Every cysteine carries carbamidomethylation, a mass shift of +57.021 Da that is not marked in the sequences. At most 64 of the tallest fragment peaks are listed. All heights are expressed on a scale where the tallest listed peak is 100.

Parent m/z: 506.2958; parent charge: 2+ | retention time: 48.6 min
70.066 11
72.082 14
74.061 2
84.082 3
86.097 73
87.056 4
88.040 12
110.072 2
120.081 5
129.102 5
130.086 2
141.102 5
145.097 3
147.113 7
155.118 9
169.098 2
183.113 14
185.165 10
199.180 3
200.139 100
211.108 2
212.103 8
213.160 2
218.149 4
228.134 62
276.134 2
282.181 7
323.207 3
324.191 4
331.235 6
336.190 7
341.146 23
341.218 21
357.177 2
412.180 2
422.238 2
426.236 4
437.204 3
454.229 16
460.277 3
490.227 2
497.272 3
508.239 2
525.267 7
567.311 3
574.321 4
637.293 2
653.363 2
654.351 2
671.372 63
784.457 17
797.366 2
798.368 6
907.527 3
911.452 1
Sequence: NLIPNELAK (99%)
Mods: none | Theoretical neutral mass: 1010.5760 Da | Matched intensity: 79% | Cleavages seen: 7 of 8 | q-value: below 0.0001 | From protein: Fumarylacetoacetate hydrolase (MXAN_6349, Q1CYQ0) | Taxon: Myxococcus xanthus | Measured neutral mass: 1010.577 Da | Residues whose order the peaks leave open: N1-L2
Peak annotations:
immonium P 70.066
immonium K-NH3 84.082
immonium L/I 86.097
a1 87.056
y1-H2O 129.102
y1-NH3 130.086
y1 147.113
a2 200.139
b2-NH3 211.108
internal PN 212.103
y2 218.149
b2 228.134
b3-H2O 323.207
b3-NH3 324.191
y3 331.235
y6²⁺ 336.190
internal PNE 341.146
b3 341.218
internal NEL 357.177
internal IPNE 454.229
y4 460.277
internal PNELA 525.267
y5 574.321
y6-H2O 653.363
y6-NH3 654.351
y6 671.372
y7 784.457

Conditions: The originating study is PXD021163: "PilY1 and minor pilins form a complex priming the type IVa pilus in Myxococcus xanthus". The sample was obtained from Myxococcus xanthus DK 1622. Sample conditions: strain: DK1622 derivative. Proteolytic enzyme: trypsin. Data were collected on Q Exactive.